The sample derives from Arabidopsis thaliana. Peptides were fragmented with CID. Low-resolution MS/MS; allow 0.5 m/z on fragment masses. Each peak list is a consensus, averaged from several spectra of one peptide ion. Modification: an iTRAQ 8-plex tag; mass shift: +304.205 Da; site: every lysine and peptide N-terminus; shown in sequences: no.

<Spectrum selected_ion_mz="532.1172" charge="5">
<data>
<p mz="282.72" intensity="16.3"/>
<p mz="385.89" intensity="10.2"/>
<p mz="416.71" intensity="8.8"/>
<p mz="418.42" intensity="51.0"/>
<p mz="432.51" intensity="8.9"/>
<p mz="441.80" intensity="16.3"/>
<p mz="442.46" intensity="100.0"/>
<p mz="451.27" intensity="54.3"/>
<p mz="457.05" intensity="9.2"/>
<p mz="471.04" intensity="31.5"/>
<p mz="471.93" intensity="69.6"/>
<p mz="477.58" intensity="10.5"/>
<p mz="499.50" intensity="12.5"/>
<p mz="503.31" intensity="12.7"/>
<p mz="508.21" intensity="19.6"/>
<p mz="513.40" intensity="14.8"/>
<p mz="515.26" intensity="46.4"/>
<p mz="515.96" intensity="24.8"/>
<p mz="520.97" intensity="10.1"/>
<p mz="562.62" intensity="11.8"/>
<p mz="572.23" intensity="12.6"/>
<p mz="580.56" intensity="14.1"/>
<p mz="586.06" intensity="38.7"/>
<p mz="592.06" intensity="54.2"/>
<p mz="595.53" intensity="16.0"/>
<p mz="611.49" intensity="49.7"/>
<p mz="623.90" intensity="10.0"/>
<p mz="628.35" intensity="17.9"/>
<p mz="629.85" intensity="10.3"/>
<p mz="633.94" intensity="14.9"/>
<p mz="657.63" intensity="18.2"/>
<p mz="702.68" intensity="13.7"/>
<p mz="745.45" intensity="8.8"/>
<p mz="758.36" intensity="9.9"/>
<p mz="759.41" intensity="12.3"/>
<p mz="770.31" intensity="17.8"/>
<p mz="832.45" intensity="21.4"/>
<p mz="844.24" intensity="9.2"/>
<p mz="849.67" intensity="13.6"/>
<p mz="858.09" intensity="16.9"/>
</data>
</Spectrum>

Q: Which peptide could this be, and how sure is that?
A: APIAILGAEIDQMSPPALLK (firm)

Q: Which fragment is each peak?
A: 451.27 [y1] | 282.72 [y2^2] | 471.93 [y6^2] | 515.26 [y7^2] | 702.68 [y10^2] | 586.06 [b3] | 770.31 [b5] | 858.09 [b14^2]

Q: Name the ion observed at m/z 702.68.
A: It is y10^2 at m/z 702.68: the last 10 residues (DQMSPPALLK), charge 2+.